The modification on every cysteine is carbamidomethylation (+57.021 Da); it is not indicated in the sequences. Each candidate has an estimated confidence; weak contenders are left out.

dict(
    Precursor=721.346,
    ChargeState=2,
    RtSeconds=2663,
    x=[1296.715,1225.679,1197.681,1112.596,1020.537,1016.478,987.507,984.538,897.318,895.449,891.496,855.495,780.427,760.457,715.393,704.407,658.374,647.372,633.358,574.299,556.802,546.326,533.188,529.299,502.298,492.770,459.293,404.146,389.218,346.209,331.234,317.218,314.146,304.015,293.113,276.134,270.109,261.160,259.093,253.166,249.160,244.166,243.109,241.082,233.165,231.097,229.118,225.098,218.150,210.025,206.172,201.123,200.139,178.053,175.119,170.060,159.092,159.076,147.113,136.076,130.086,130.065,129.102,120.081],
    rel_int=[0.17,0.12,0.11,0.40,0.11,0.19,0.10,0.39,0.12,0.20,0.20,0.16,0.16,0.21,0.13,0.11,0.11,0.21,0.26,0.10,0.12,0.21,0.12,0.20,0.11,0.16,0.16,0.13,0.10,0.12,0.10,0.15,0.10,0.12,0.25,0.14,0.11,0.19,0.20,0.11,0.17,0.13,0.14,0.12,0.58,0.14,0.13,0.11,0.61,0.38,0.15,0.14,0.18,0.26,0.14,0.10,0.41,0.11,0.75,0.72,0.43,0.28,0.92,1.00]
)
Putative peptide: EEYEMLTSLAQK [75%] / EEYEMLTSLQAK [25%]
The peaks leave doubt about the order of one residue pair.
Peak annotations under the best match:
* 129.10 = y1-H2O
* 147.11 = y1
* 136.08 = imm. Y
* 130.09 = y1-NH3
* 546.33 = y5
* 760.46 = y7
* 647.37 = y6
* 259.09 = b2
* 529.30 = y5-NH3
* 891.50 = y8
* 459.29 = y4
* 231.10 = a2
* 404.15 = b3-H2O
* 533.19 = b4-H2O
* 241.08 = b2-H2O
* 346.21 = y3
* 1020.54 = y9
Probably co-isolated: IRLEETLEQLAK (2+), giving y2 218.15, y3 331.23, b7 855.50, b8 984.54, b9 1112.60, b10 1225.68, b11 1296.72

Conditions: The analysed material came from Homo sapiens. Experimental condition: material: oocyte (single cell); time: metaphase II; treatment: in vitro maturation. Proteins were digested with trypsin. MS/MS on Q Exactive HF, fragmentation by HCD.